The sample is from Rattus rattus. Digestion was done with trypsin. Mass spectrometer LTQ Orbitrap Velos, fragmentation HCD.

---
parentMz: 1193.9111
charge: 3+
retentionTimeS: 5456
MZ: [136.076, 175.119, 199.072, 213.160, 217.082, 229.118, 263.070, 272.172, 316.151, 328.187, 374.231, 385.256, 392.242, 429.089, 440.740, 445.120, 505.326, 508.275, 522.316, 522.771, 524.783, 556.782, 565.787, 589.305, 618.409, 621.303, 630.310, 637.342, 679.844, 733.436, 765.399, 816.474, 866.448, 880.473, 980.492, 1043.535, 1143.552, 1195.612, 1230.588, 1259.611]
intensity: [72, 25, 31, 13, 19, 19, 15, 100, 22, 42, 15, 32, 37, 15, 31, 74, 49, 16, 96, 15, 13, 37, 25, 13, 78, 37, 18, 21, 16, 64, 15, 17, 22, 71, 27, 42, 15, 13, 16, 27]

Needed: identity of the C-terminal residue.
R, that is, arginine.

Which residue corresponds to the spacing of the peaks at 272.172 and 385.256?
gap=113.084; residue=leucine or isoleucine (L/I); residue mass=113.084

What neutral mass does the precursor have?
3578.711 Da, calculated as (m/z − 1.00728) × 3.

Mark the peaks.
y1 +R: 175.119
y2 +P: 272.172
y3 +L: 385.256
y4 +H: 522.316
y5 +D: 637.342
y6 +Q: 765.399
y7 +T: 866.448
y8 +N: 980.492
y9 +Y: 1143.552
y10 +S: 1230.588
b1 +(itraq8)-S: 392.242
b2 +L: 505.326
b3 +I: 618.409
b4 +D: 733.436
b5 +M(ox): 880.473
b6 +Y: 1043.535
b8 +SE: 1259.611
b5-CH4SO: 816.474
b8-CH4SO: 1195.612
internal SE-H2O: 199.072
internal VL: 213.160
internal SE: 217.082
internal ID: 229.118
internal DM(ox): 263.070
internal SEV: 316.151
internal VLD: 328.187
immonium Y: 136.076

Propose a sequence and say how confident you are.
(itraq8)-SLIDM(ox)YSEVLDVLSDYDASYNTQDHLPR
Estimated confidence: 0.99

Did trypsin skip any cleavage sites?
Count: 0.

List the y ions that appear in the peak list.
y1, y2, y3, y4, y5, y6, y7, y8, y9 and y10.

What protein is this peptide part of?
Dynamin-like GTPase OPA1, mitochondrial (Opa1, Q2TA68, Rattus norvegicus), residues 263 to 290.

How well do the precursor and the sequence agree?
Theory gives m/z 1193.9083; the error is then +2.4 ppm.